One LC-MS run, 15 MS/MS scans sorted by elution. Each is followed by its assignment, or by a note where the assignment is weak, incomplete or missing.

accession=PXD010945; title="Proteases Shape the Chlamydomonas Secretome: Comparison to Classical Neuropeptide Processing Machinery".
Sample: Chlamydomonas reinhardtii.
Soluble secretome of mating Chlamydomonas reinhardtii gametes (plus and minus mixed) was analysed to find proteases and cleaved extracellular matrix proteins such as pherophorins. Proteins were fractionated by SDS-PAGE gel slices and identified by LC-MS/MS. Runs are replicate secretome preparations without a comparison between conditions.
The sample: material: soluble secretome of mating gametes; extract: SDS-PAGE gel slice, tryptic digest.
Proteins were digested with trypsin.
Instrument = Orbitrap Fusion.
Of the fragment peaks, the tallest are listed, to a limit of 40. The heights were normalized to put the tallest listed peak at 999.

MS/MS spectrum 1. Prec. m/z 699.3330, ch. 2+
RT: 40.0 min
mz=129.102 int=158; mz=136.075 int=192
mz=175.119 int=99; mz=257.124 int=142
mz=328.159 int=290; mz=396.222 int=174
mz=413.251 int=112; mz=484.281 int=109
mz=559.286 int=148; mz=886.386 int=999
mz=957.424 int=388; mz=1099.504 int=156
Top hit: LGGAAAAPDDSPEAR (probable, 90%)
Molecular formula: C57H92N18O23 | Error: -4.9 ppm | Organism: Chlamydomonas reinhardtii
Interpreted peaks: 175.12 -> y1 | 257.12 -> GGAA internal | 559.29 -> y5 | 886.39 -> y8 | 957.42 -> y9 | 1099.50 -> y11

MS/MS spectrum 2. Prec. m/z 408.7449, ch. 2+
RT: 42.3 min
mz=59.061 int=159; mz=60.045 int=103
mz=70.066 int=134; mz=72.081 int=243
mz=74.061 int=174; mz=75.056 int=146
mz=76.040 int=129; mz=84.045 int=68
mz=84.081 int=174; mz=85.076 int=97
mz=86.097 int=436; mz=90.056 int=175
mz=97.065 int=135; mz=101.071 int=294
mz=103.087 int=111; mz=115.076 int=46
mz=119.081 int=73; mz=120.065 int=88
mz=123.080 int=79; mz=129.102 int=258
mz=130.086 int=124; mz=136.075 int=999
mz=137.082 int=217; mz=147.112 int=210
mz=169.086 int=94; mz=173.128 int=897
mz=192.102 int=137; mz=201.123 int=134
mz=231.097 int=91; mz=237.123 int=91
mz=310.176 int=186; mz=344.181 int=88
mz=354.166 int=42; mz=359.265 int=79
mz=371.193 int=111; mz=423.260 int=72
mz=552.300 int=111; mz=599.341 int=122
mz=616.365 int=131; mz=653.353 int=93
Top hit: TVQELVK (favoured, 80%)
Interpreted peaks: 72.08 -> imm(V) | 74.06 -> a1 | 84.05 -> imm(E-H2O) | 84.08 -> imm(K-NH3) | 86.10 -> imm(L/I) | 101.07 -> imm(Q) | 129.10 -> y1-H2O | 130.09 -> y1-NH3 | 147.11 -> y1 | 173.13 -> a2 | 201.12 -> b2 | 359.27 -> y3 | 371.19 -> QEL internal | 599.34 -> y5-NH3 | 616.37 -> y5 | 653.35 -> b6-NH3

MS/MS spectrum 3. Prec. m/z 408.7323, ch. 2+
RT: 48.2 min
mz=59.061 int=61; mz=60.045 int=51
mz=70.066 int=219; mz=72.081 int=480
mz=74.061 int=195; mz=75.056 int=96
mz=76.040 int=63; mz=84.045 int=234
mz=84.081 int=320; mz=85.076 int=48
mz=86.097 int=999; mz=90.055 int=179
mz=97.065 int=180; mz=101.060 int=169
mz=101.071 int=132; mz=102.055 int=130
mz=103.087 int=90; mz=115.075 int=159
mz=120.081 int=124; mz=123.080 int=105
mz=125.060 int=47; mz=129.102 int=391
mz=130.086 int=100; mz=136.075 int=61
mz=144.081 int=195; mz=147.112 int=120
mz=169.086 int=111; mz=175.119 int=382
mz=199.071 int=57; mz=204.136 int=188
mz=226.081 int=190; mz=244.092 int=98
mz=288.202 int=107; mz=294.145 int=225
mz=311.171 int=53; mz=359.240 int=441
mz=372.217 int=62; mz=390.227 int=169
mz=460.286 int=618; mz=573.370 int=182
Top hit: ENITALR (probable, 95%)
Molecular formula: C34H61N11O12 | Error: -0.1 ppm | Organism: Chlamydomonas reinhardtii
Interpreted peaks: 74.06 -> imm(T) | 84.05 -> imm(E-H2O) | 86.10 -> imm(L/I) | 102.06 -> a1 | 175.12 -> y1 | 226.08 -> b2-H2O | 244.09 -> b2 | 288.20 -> y2 | 359.24 -> y3 | 460.29 -> y4 | 573.37 -> y5

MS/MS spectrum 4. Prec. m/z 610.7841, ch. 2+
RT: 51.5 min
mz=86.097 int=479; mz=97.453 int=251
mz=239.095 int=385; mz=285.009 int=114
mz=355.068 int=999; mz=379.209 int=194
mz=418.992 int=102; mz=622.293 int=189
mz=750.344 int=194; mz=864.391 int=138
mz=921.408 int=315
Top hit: ADLGNGAQDGFR (probable, 90%)
Molecular formula: C50H77N17O19 | Error: -3.7 ppm | Organism: Chlamydomonas reinhardtii
Interpreted peaks: 86.10 -> imm(L/I) | 379.21 -> y3 | 622.29 -> y5 | 750.34 -> y7 | 864.39 -> y8 | 921.41 -> y9

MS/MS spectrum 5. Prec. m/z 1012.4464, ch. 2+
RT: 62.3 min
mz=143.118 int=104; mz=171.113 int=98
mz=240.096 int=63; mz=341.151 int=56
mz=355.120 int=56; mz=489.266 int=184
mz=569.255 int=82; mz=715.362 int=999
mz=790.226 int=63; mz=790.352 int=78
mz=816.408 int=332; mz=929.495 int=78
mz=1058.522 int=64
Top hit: AVEQDEM(+15.99)M(+15.99)ELTPENVEK (probable, 90%)
Molecular formula: C82H134N20O35S2 | Error: +1.0 ppm | Organism: Chlamydomonas reinhardtii
Interpreted peaks: 143.12 -> a2 | 171.11 -> b2 | 489.27 -> y4 | 569.26 -> PENVE internal | 715.36 -> y6 | 816.41 -> y7 | 929.50 -> y8

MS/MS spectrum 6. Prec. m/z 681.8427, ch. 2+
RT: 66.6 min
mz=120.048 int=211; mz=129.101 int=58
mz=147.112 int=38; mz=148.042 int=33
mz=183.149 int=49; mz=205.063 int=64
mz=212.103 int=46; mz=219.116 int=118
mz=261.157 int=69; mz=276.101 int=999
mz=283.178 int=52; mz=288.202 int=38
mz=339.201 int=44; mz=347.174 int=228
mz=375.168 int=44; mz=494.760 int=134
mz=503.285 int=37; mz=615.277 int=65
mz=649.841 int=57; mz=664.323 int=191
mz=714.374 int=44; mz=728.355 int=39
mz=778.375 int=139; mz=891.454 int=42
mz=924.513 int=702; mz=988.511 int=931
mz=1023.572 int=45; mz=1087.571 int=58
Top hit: AGM(+15.99)VPLQM(+15.99)ELGGK (secure, 99%)
Molecular formula: C57H99N15O19S2 | Error: +1.9 ppm | Organism: Chlamydomonas reinhardtii
Interpreted peaks: 129.10 -> y1-H2O | 147.11 -> y1 | 205.06 -> GM(+15.99) internal | 212.10 -> b3-CH4SO | 261.16 -> y3 | 276.10 -> b3 | 339.20 -> PLQ internal | 347.17 -> a4 | 375.17 -> b4 | 494.76 -> y9^2 | 503.29 -> y5 | 615.28 -> PLQM(+15.99)E internal | 649.84 -> prec-CH4SO^2 | 714.37 -> y7-CH4SO | 778.38 -> y7 | 891.45 -> y8 | 924.51 -> y9-CH4SO | 988.51 -> y9 | 1087.57 -> y10

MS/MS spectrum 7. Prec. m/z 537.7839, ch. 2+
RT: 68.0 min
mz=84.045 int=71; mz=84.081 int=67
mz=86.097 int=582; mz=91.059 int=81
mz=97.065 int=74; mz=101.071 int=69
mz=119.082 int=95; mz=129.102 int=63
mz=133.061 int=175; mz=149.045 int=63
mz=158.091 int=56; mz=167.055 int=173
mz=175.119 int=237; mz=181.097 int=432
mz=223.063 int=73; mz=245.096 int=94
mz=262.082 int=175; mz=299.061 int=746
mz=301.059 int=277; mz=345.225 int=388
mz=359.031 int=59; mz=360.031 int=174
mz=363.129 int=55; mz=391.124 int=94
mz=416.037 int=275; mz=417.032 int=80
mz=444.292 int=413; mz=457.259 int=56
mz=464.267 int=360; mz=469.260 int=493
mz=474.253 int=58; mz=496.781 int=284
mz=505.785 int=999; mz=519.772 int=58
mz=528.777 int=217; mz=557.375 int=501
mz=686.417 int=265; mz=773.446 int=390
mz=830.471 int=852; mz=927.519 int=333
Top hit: M(+15.99)PGSELVGLR (secure, 99%)
Molecular formula: C45H79N13O15S | Error: -0.6 ppm | Organism: Chlamydomonas reinhardtii
Interpreted peaks: 84.05 -> imm(E-H2O) | 86.10 -> imm(L/I) | 158.09 -> y1-NH3 | 175.12 -> y1 | 181.10 -> b2-CH4SO | 245.10 -> b2 | 345.23 -> y3 | 444.29 -> y4 | 464.27 -> y9^2 | 505.79 -> prec-CH4SO^2 | 528.78 -> prec-H2O^2 | 557.38 -> y5 | 686.42 -> y6 | 773.45 -> y7 | 830.47 -> y8 | 927.52 -> y9

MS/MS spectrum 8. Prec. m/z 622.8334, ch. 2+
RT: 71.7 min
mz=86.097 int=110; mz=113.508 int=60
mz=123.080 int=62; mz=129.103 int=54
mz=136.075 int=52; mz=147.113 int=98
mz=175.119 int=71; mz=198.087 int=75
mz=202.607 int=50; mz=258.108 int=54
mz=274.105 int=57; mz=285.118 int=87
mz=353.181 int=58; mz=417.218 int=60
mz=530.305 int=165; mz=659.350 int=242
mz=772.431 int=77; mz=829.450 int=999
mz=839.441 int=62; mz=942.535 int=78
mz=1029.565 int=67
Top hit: GSASLGLEIQNR (secure, 99%)
Molecular formula: C51H89N17O19 | Error: +0.1 ppm | Organism: Chlamydomonas reinhardtii
Interpreted peaks: 86.10 -> imm(L/I) | 175.12 -> y1 | 198.09 -> b3-H2O | 285.12 -> b4-H2O | 417.22 -> y3 | 530.31 -> y4 | 659.35 -> y5 | 772.43 -> y6 | 829.45 -> y7 | 942.54 -> y8 | 1029.57 -> y9

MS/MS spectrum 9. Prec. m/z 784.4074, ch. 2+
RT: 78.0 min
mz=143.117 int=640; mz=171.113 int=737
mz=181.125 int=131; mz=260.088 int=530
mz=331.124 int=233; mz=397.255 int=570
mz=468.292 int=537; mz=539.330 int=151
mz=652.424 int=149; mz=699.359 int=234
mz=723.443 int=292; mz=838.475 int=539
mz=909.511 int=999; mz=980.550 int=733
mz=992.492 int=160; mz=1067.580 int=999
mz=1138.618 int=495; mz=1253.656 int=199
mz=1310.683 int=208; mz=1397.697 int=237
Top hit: VASGDASAADALAAHLK (secure, 99%)
Molecular formula: C66H110N20O24 | Error: +0.0 ppm | Organism: Chlamydomonas reinhardtii
Interpreted peaks: 143.12 -> a2 | 171.11 -> b2 | 260.09 -> SGD internal | 331.12 -> ASGD internal | 397.26 -> y3 | 468.29 -> y4 | 539.33 -> y5 | 699.36 -> y15^2 | 723.44 -> y7 | 838.48 -> y8 | 909.51 -> y9 | 980.55 -> y10 | 1067.58 -> y11 | 1138.62 -> y12 | 1253.66 -> y13 | 1397.70 -> y15

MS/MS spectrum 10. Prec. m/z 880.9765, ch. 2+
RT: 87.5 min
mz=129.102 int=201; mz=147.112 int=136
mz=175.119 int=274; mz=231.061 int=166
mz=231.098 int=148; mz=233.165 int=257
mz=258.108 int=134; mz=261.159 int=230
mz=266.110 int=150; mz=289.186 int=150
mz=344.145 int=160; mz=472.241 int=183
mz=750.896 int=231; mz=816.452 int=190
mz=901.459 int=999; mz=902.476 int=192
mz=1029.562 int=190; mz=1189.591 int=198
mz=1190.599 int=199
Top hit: FLTEQLKPDSLEAAAK (probable, 90%)
Molecular formula: C79H129N19O26 | Error: +1.6 ppm | Organism: Chlamydomonas reinhardtii
Interpreted peaks: 129.10 -> y1-H2O | 147.11 -> y1 | 231.10 -> TE internal | 233.17 -> a2 | 258.11 -> EQ internal | 261.16 -> b2 | 289.19 -> y3 | 472.24 -> y5-NH3 | 750.90 -> y14^2 | 901.46 -> y9 | 1029.56 -> y10

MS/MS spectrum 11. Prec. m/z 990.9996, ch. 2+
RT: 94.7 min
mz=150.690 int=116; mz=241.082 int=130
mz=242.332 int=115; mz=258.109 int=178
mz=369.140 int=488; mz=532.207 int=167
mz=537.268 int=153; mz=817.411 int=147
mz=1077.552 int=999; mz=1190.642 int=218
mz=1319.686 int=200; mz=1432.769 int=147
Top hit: QEQYLEIPSDKIEFNK (probable, 90%)
Molecular formula: C89H137N21O30 | Error: +0.3 ppm
Interpreted peaks: 241.08 -> b2-NH3 | 258.11 -> b2 | 369.14 -> b3-NH3 | 532.21 -> b4-NH3 | 537.27 -> y4 | 1077.55 -> y9 | 1190.64 -> y10 | 1319.69 -> y11 | 1432.77 -> y12

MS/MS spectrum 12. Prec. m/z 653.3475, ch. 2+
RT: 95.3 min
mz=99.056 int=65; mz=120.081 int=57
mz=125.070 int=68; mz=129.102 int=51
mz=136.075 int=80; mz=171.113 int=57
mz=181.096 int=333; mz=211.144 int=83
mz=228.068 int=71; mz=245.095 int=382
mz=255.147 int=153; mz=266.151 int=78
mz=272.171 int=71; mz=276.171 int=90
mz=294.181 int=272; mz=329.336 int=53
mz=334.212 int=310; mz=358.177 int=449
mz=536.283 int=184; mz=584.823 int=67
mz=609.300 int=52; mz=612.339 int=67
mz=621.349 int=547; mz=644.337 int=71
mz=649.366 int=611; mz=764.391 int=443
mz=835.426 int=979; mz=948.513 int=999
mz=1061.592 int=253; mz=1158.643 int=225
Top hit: M(+15.99)PIIADLTYPR (secure, 99%)
Molecular formula: C59H96N14O17S | Error: +0.4 ppm | Organism: Chlamydomonas reinhardtii
Interpreted peaks: 136.08 -> imm(Y) | 181.10 -> b2-CH4SO | 211.14 -> PI internal | 245.10 -> b2 | 255.15 -> y2-NH3 | 272.17 -> y2 | 294.18 -> b3-CH4SO | 358.18 -> b3 | 536.28 -> y4 | 621.35 -> prec-CH4SO^2 | 644.34 -> prec-H2O^2 | 649.37 -> y5 | 764.39 -> y6 | 835.43 -> y7 | 948.51 -> y8 | 1061.59 -> y9 | 1158.64 -> y10

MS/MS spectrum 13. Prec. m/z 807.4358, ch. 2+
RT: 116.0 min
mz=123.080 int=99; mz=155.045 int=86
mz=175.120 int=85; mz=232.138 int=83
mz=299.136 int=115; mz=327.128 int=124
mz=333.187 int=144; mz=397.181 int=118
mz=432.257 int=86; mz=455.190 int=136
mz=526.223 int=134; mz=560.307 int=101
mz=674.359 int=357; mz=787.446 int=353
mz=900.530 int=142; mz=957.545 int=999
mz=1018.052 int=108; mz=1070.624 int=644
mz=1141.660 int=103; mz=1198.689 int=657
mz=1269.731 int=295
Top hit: ESGAAGALGLINQVTGR (secure, 99%)
Molecular formula: C67H116N22O24 | Error: +2.3 ppm | Organism: Chlamydomonas reinhardtii
Interpreted peaks: 175.12 -> y1 | 232.14 -> y2 | 327.13 -> b4-H2O | 333.19 -> y3 | 432.26 -> y4 | 455.19 -> b6-H2O | 526.22 -> b7-H2O | 560.31 -> y5 | 674.36 -> y6 | 787.45 -> y7 | 900.53 -> y8 | 957.55 -> y9 | 1070.62 -> y10 | 1141.66 -> y11 | 1198.69 -> y12 | 1269.73 -> y13

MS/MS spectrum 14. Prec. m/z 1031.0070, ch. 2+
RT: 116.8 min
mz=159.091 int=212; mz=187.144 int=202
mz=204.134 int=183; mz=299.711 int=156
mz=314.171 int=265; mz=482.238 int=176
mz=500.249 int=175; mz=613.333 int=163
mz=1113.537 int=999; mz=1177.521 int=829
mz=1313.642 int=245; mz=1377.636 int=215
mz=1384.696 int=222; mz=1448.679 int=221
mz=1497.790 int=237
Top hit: EALWLATVGGAQALNM(+15.99)EDR (probable, 90%)
Molecular formula: C88H141N25O30S | Error: -0.1 ppm | Organism: Chlamydomonas reinhardtii
Interpreted peaks: 159.09 -> imm(W) | 314.17 -> b3 | 482.24 -> b4-H2O | 500.25 -> b4 | 613.33 -> b5 | 1177.52 -> y11 | 1313.64 -> y13-CH4SO | 1377.64 -> y13 | 1448.68 -> y14

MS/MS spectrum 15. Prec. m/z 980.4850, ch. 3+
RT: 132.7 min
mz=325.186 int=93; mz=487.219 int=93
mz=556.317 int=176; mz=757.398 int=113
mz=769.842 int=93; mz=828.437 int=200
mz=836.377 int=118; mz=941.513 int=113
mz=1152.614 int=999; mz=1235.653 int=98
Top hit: ELFDLGADPVEINNIM(+15.99)PNLASNPNLGR (uncertain, 60%)
Interpreted peaks: 325.19 -> PNL internal | 487.22 -> b4-H2O | 556.32 -> y5 | 757.40 -> y7 | 828.44 -> y8 | 941.51 -> y9 | 1152.61 -> y11 | 1235.65 -> y12-CH4SO